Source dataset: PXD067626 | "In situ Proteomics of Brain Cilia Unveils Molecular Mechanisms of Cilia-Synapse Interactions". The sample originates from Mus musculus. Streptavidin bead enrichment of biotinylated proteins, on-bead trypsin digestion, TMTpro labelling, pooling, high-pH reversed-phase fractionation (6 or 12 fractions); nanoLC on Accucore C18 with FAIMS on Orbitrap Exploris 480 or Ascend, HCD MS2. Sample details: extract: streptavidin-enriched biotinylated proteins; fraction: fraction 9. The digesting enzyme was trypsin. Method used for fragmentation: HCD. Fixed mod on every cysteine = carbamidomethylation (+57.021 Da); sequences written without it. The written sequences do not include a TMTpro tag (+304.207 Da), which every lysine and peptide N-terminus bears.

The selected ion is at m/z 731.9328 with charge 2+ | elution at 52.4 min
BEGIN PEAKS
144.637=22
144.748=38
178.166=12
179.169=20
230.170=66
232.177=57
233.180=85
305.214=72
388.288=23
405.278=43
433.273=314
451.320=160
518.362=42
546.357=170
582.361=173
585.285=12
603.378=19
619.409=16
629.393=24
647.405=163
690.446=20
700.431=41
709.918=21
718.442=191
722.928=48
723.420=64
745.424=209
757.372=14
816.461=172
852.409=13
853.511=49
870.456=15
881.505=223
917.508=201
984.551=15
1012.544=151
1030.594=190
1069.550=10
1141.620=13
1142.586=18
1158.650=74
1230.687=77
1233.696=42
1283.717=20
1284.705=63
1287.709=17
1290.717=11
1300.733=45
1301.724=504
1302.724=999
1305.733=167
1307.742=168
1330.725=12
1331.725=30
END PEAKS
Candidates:
1. QLTAYMK (confident)
Chemical formula: C54[13C]14H113N11[15N]4O17S; Intensity explained: 51%; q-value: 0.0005; Protein match: Cytoplasmic dynein 1 heavy chain 1 (Dync1h1, Q9JHU4); Location: 655-661; Observed mass: 1461.851 Da; Residues the ladder does not order: none
Annotation:
whole tag	305.214
a1	405.278
b1	433.273
y1	451.320
a2	518.362
b2	546.357
y2	582.361
a3	619.409
b3-H2O	629.393
b3	647.405
a4	690.446
b4-H2O	700.431
b4	718.442
precursor-H2O++	722.928
precursor-NH3++	723.420
y3	745.424
y4	816.461
a5	853.511
b5	881.505
y5	917.508
a6	984.551
b6	1012.544
y6	1030.594